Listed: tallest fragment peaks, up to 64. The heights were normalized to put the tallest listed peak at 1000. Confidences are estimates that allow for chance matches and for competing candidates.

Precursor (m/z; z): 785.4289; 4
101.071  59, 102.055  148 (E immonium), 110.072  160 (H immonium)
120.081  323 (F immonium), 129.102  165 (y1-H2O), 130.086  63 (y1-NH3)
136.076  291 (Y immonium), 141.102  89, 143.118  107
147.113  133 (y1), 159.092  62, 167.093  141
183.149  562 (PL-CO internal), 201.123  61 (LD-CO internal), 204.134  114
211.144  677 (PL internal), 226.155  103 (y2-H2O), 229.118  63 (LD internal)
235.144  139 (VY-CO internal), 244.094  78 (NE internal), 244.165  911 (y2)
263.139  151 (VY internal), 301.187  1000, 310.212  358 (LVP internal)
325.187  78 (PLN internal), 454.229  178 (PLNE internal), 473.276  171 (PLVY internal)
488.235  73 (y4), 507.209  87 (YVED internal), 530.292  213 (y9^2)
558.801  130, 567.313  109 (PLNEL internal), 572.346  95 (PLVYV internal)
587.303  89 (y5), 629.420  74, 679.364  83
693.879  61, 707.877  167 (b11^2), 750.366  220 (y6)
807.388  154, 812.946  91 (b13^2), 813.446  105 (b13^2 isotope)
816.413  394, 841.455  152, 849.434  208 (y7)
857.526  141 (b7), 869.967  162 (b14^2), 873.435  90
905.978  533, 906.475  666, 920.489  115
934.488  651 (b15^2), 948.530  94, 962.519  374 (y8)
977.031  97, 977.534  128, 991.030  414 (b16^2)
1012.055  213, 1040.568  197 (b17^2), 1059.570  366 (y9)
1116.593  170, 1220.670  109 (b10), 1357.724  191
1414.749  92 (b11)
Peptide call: FRIVLLDESFH[+57.0215]PLNELVPLVYVEDPK
Est. probability: 65%
Lower-ranked matches: FRIVLLDE[+57.0215]SFHPLNELVPLVYVEDPK, probability 5%
Too few site-determining ions to place the modification firmly.
Neutral mass: 3137.686 Da

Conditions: Species listed for the study: Homo sapiens and Mus musculus. Recorded for this sample: strain: 4T1 (breast cancer cell line); material: exosomes from cell culture supernatant; extract: sequential ultracentrifugation, tryptic digest. Protease used: trypsin. Dissociation method: HCD.